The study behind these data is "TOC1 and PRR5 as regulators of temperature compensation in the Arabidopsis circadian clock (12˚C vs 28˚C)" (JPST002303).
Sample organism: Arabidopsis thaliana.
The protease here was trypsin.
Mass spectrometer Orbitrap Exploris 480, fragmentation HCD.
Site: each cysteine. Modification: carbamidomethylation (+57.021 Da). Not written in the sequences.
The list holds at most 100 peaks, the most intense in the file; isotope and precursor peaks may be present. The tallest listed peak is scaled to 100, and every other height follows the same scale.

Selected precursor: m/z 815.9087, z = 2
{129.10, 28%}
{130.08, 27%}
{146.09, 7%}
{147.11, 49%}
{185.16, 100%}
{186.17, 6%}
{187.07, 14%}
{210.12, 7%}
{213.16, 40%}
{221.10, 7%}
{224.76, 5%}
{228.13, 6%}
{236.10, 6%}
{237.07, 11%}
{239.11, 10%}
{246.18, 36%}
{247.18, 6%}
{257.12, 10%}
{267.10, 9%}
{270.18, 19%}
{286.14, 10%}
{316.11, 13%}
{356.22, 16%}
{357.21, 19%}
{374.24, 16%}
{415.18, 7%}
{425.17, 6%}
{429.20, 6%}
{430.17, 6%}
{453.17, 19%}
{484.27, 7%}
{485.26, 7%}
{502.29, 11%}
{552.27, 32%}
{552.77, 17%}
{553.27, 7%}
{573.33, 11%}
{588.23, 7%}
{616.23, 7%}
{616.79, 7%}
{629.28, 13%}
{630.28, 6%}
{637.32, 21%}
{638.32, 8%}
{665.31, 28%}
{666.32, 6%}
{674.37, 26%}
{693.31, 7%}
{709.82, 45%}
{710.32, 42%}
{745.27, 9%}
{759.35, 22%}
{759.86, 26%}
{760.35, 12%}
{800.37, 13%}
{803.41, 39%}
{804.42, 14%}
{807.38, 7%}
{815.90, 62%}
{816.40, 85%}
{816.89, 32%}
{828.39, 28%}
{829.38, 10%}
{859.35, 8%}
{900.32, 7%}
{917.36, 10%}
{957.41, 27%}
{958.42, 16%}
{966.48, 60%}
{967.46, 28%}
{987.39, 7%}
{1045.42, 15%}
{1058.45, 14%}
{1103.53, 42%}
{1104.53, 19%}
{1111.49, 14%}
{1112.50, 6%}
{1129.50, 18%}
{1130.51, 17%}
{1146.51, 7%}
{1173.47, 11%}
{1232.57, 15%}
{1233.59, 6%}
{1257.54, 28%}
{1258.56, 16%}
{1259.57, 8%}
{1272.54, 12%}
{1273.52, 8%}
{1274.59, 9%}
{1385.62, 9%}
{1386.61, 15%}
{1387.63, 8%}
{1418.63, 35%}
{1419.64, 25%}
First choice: IVGEEHYETAQQVK (99%)
Modified residues: none; Mass error: +1.8 ppm; Intensity explained: 82%; Taxon: Arabidopsis thaliana
Peak assignments:
147.11 y1
246.18 y2
374.24 y3
502.29 y4
573.33 y5
674.37 y6
803.41 y7
966.48 y8
1103.53 y9
552.27 y9 2+
1232.57 y10
616.79 y10 2+
1418.63 y12
709.82 y12 2+
759.35 y13 2+
213.16 b2
270.18 b3
665.31 b6
828.39 b7
957.41 b8
1058.45 b9
1129.50 b10
1257.54 b11
629.28 b11 2+
1385.62 b12
693.31 b12 2+
129.10 y1-H2O
130.08 y1-NH3
356.22 y3-H2O
357.21 y3-NH3
1111.49 b10-H2O
185.16 a2
637.32 a6
807.38 parent-NH3 2+
815.90 parent 2+
187.07 int(GE)
228.13 int(QV)
239.11 int(EH-CO)
257.12 int(QQ)
267.10 int(EH)
286.14 int(VGE)
316.11 int(GEE)
415.18 int(VGEE)
429.20 int(TAQQ)
430.17 int(EHY)
453.17 int(GEEH)
186.17 a2 isotope
247.18 y2 isotope
552.77 y9 2+ isotope
553.27 y9 2+ 2nd isotope
638.32 a6 isotope
666.32 b6 isotope
710.32 y12 2+ isotope
759.86 y13 2+ isotope
804.42 y7 isotope
816.40 parent 2+ isotope
816.89 parent 2+ 2nd isotope
958.42 b8 isotope
1104.53 y9 isotope
1112.50 b10-H2O isotope
1130.51 b10 isotope
1419.64 y12 isotope